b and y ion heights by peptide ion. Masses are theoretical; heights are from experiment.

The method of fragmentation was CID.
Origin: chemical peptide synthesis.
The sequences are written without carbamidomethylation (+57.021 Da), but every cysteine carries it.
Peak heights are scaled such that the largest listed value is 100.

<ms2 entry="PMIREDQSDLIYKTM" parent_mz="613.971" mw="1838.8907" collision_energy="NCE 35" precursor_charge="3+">
<masses>190.104 229.101 249.646 251.106 314.168 328.178 342.185 371.681 379.201 435.711 442.233 479.227 498.286 536.740 542.264 593.282 607.292 627.328 649.824 655.348 731.356 742.355 768.432 795.403 806.406 845.927 870.414 871.926 883.459 957.446 970.491 1072.473 1098.550 1185.557 1298.641 1342.620 1461.704</masses>
<heights>2 15 1 15 12 6 12 18 11 19 6 23 19 100 93 76 10 11 31 55 32 14 32 44 54 48 19 20 17 9 8 16 6 12 8 1 3</heights>
<annotation>"y3++" "b2" "b4++" "y2" "b5++" "y5++" "b3" "b6++" "y3" "b7++" "y7++" "b8++" "b4" "b9++" "y4" "b10++" "y10++" "b5" "b11++" "y5" "b12++" "b6" "y6" "b13++" "y13++" "b14++" "b7" "y14++" "y7" "b8" "y8" "b9" "y9" "b10" "b11" "y11" "b12"</annotation>
</ms2>

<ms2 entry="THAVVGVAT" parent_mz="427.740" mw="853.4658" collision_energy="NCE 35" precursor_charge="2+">
<masses>191.103 239.114 283.158 290.171 310.151 332.692 347.193 368.211 377.216 409.219 446.261 508.288 545.329 565.309 616.366 664.378 735.415 753.425</masses>
<heights>40 2 1 1 1 7 5 82 1 15 9 11 1 2 1 100 69 1</heights>
<annotation>"y2" "b2" "b6++" "y3" "b3" "b7++" "y4" "b8++" "y8++" "b4" "y5" "b5" "y6" "b6" "y7" "b7" "b8" "y8"</annotation>
</ms2>

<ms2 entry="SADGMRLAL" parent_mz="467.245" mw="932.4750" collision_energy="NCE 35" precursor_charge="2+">
<masses>132.102 159.076 203.139 274.103 302.186 316.223 331.125 366.179 388.210 401.697 462.165 472.324 603.365 618.266 660.386 731.350 775.413 802.388 846.450</masses>
<heights>1 20 9 15 8 5 4 7 21 100 1 14 11 13 31 20 77 60 1</heights>
<annotation>"y1" "b2" "y2" "b3" "y5++" "y3" "b4" "b7++" "y7++" "b8++" "b5" "y4" "y5" "b6" "y6" "b7" "y7" "b8" "y8"</annotation>
</ms2>

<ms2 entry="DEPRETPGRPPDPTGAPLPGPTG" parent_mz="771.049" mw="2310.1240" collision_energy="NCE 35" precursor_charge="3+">
<masses>245.077 274.140 314.140 331.161 342.130 413.190 428.214 498.231 519.752 541.298 568.278 616.805 627.273 638.351 674.318 709.388 715.375 722.844 728.321 766.409 792.412 801.879 825.374 837.398 867.457 882.395 885.924 907.458 942.466 964.510 990.992 1019.503 1034.035 1038.496 1068.029 1118.553 1273.642 1347.629 1583.818</masses>
<heights>1 2 1 1 1 1 24 1 1 1 1 1 1 2 6 1 1 1 1 1 1 1 1 6 1 1 1 1 100 1 1 7 1 1 1 1 1 1 1</heights>
<annotation>"b2" "y3" "b5++" "y4" "b3" "b7++" "y5" "b4" "b9++" "y6" "b10++" "b11++" "b5" "y7" "b12++" "y8" "y15++" "b13++" "b6" "y9" "y17++" "b15++" "b7" "b16++" "y10" "b8" "b17++" "y19++" "b18++" "y11" "b19++" "b20++" "y21++" "b9" "b21++" "b22++" "y14" "b12" "y17"</annotation>
</ms2>

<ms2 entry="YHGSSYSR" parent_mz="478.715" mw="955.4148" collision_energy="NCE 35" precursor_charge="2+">
<masses>175.119 223.095 262.151 300.143 301.130 328.654 348.143 358.151 391.659 397.183 425.214 445.183 512.246 532.215 599.278 656.300 695.278 782.310 793.359</masses>
<heights>2 1 1 1 63 1 1 5 1 37 8 3 3 1 7 100 1 1 1</heights>
<annotation>"y1" "b4++" "y2" "y5++" "b2" "y6++" "b6++" "b3" "b7++" "y7++" "y3" "b4" "y4" "b5" "y5" "y6" "b6" "b7" "y7"</annotation>
</ms2>

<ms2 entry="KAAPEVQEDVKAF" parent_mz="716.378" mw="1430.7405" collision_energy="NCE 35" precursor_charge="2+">
<masses>200.139 237.123 271.176 365.218 368.229 427.224 464.287 468.245 484.738 497.272 532.767 534.272 579.314 581.293 596.340 598.320 616.812 633.838 652.330 708.356 724.399 836.415 853.441 935.483 968.468 1064.526 1067.537 1161.579 1195.632 1232.616 1266.669 1303.653</masses>
<heights>1 3 6 14 1 1 25 1 1 5 1 4 6 6 15 12 8 100 1 5 5 7 9 4 57 1 88 24 12 8 1 9</heights>
<annotation>"b2" "y2" "b3" "y3" "b4" "b8++" "y4" "y8++" "b9++" "b5" "y9++" "b10++" "y5" "y10++" "b6" "b11++" "y11++" "b12++" "y12++" "y6" "b7" "y7" "b8" "y8" "b9" "y9" "b10" "y10" "b11" "y11" "b12" "y12"</annotation>
</ms2>

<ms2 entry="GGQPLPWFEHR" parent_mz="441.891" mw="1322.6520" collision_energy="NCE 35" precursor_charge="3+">
<masses>156.593 175.119 221.114 243.109 312.178 340.162 387.688 436.214 441.220 453.246 492.756 541.283 550.298 588.289 605.312 736.378 774.368 871.421 1012.489</masses>
<heights>1 1 1 6 1 1 1 2 1 1 1 100 1 1 3 1 1 1 1</heights>
<annotation>"y2++" "y1" "y3++" "b3" "y2" "b4" "y5++" "y6++" "y3" "b5" "y7++" "y8++" "b6" "y4" "y9++" "b7" "y5" "y6" "b9"</annotation>
</ms2>

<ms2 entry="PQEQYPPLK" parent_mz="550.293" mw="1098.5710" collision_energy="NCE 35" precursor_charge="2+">
<masses>226.119 227.655 260.197 309.186 355.161 357.250 373.216 454.302 483.220 501.766 617.366 646.283 743.336 745.424 840.389 874.467 953.473 1002.525</masses>
<heights>29 1 1 1 16 13 1 86 10 7 19 37 6 19 1 100 24 13</heights>
<annotation>"b2" "y4++" "y2" "y5++" "b3" "y3" "y6++" "y4" "b4" "y8++" "y5" "b5" "b6" "y6" "b7" "y7" "b8" "y8"</annotation>
</ms2>